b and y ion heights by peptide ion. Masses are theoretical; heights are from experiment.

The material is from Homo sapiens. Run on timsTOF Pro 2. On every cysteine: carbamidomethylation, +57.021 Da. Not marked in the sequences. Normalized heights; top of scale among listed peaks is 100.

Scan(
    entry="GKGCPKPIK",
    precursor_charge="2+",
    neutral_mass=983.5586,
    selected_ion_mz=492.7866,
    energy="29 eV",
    peaks=[(243.145, 46, "b3"), (357.250, 100, "y3"), (403.176, 39, "b4"), (485.345, 10, "y4"), (582.397, 60, "y5"), (628.324, 59, "b6"), (742.428, 32, "y6"), (799.449, 27, "y7"), (838.460, 39, "b8")]
)

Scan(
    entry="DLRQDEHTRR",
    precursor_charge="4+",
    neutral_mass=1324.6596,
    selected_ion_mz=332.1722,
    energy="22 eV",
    peaks=[(285.167, 75, "y4++"), (385.219, 48, "b3"), (407.202, 85, "y6++"), (432.268, 65, "y3"), (513.278, 100, "b4"), (569.327, 25, "y4")]
)

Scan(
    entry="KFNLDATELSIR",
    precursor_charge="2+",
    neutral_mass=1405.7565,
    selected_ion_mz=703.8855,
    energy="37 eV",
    peaks=[(276.171, 52, "b2"), (375.235, 28, "y3"), (488.319, 100, "y4"), (503.298, 35, "b4"), (617.362, 35, "y5"), (618.325, 37, "b5"), (689.362, 27, "b6"), (718.409, 74, "y6"), (789.446, 31, "y7"), (790.409, 58, "b7"), (904.473, 49, "y8"), (919.452, 18, "b8"), (1017.557, 34, "y9"), (1032.536, 11, "b9"), (1119.568, 21, "b10"), (1131.600, 44, "y10"), (1278.669, 35, "y11")]
)

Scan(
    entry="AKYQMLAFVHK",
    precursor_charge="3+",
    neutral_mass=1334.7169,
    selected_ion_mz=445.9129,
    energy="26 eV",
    peaks=[(284.172, 61, "y2"), (363.203, 84, "b3"), (383.240, 26, "y3"), (491.261, 79, "b4"), (530.309, 14, "y4"), (601.346, 100, "y5"), (622.302, 27, "b5"), (714.430, 42, "y6"), (735.386, 30, "b6"), (806.423, 11, "b7")]
)

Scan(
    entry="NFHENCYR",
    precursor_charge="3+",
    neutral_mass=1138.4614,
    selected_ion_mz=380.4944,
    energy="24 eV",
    peaks=[(338.182, 82, "y2"), (399.178, 13, "b3"), (439.682, 100, "y6++"), (498.213, 71, "y3"), (528.220, 33, "b4"), (612.256, 26, "y4"), (741.298, 93, "y5")]
)

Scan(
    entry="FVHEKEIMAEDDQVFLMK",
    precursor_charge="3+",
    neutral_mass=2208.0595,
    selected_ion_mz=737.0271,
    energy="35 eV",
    peaks=[(247.144, 67, "b2"), (278.153, 45, "y2"), (384.203, 30, "b3"), (385.695, 45, "b6++"), (391.237, 67, "y3"), (442.237, 56, "b7++"), (507.758, 100, "b8++"), (513.246, 61, "b4"), (538.306, 58, "y4"), (543.276, 67, "b9++"), (598.287, 29, "y10++"), (607.797, 38, "b10++"), (637.374, 76, "y5"), (641.341, 42, "b5"), (663.807, 50, "y11++"), (665.311, 74, "b11++"), (722.824, 27, "b12++"), (765.433, 40, "y6"), (770.383, 63, "b6"), (786.854, 26, "b13++"), (836.388, 48, "b14++"), (880.460, 26, "y7"), (883.467, 69, "b7"), (909.922, 36, "b15++"), (913.439, 46, "y15++"), (981.969, 46, "y16++"), (995.487, 48, "y8"), (1014.508, 40, "b8"), (1085.545, 27, "b9"), (1124.529, 50, "y9"), (1195.566, 67, "y10"), (1214.587, 13, "b10"), (1326.607, 26, "y11"), (1671.768, 12, "b14")]
)

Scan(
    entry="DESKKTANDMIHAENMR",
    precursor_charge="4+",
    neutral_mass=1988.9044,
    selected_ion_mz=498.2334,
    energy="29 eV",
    peaks=[(379.174, 65, "y6++"), (420.202, 29, "y3"), (435.716, 27, "y7++"), (495.230, 42, "b9++"), (549.245, 34, "y4"), (558.750, 11, "y9++"), (620.282, 100, "y5"), (651.290, 24, "y11++"), (701.814, 92, "y12++"), (721.341, 40, "b13++"), (757.341, 35, "y6"), (870.425, 45, "y7"), (1116.492, 46, "y9"), (1301.573, 43, "y11")]
)

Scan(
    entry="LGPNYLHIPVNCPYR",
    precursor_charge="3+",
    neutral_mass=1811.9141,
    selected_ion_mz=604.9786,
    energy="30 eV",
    peaks=[(338.182, 15, "y2"), (398.211, 14, "b7++"), (435.235, 51, "y3"), (453.219, 74, "y7++"), (454.753, 8, "b8++"), (503.279, 25, "b9++"), (545.272, 21, "b5"), (578.290, 44, "y9++"), (595.266, 25, "y4"), (658.356, 19, "b6"), (709.309, 100, "y5"), (773.385, 29, "y12++"), (795.415, 40, "b7"), (808.377, 32, "y6"), (821.912, 45, "y13++"), (850.422, 45, "y14++"), (905.430, 48, "y7"), (908.499, 34, "b8"), (1018.514, 20, "y8"), (1155.573, 6, "y9"), (1268.657, 22, "y10")]
)

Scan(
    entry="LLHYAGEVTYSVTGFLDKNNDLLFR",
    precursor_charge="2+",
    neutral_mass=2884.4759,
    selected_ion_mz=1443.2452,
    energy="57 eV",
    peaks=[(364.234, 21, "b3"), (527.298, 61, "b4"), (548.355, 41, "y4"), (655.356, 34, "b6"), (883.467, 16, "b8"), (1019.563, 100, "y8")]
)